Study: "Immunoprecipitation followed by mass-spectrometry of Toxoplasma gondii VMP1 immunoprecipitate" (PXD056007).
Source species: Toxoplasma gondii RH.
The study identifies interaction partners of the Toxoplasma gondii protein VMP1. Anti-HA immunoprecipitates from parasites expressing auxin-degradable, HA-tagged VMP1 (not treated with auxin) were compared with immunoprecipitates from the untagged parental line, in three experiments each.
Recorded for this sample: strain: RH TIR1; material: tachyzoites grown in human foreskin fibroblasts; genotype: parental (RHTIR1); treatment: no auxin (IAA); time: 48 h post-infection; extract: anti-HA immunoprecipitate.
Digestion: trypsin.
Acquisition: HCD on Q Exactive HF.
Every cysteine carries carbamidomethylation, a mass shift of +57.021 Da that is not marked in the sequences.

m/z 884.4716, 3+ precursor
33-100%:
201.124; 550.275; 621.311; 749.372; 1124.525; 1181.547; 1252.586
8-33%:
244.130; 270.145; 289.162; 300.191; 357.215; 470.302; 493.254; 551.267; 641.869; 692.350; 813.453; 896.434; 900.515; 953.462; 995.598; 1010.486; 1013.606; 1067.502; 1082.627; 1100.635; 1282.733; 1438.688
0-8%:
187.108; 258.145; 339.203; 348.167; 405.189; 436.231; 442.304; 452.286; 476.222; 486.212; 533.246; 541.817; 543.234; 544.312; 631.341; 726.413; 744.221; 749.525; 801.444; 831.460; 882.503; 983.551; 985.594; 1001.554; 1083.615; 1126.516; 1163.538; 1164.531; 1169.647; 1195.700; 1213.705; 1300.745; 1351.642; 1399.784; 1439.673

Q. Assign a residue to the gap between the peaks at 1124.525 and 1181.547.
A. They sit 57.022 apart, and that matches glycine (G) (residue mass 57.021).

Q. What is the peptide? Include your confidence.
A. SLVGLGGTKSISISVAGGGGGFGAAGGFGGR
Conf.: 99%

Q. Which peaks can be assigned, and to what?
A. internal SV (187.108), b2 (201.124), internal SVA (258.145), y3 (289.162), b3 (300.191), b4-H2O (339.203), b4 (357.215), y4 (436.231), a5 (442.304), b5-H2O (452.286), b5 (470.302), y5-NH3 (476.222), y5 (493.254), y6-NH3 (533.246), b12-H2O^2 (541.817), y6 (550.275), y7 (621.311), b14-H2O^2 (641.869), y8 (692.350), y9 (749.372), b10-H2O (882.503), y10 (896.434), b10 (900.515), y11 (953.462), b11-H2O (995.598), y12 (1010.486), b11 (1013.606), y13 (1067.502), b12-H2O (1082.627), b12-NH3 (1083.615), b12 (1100.635), y14 (1124.525), y15-NH3 (1164.531), y15 (1181.547), b13-H2O (1195.700), b13 (1213.705), y16 (1252.586), b14-H2O (1282.733), b14 (1300.745), y17 (1351.642), y18 (1438.688)

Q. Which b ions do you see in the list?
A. b2, b3, b4, b5, b10, b11, b12, b13 and b14.

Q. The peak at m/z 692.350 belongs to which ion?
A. The ion y8 accounts for m/z 692.350: the last 8 residues (AAGGFGGR), charge 1+.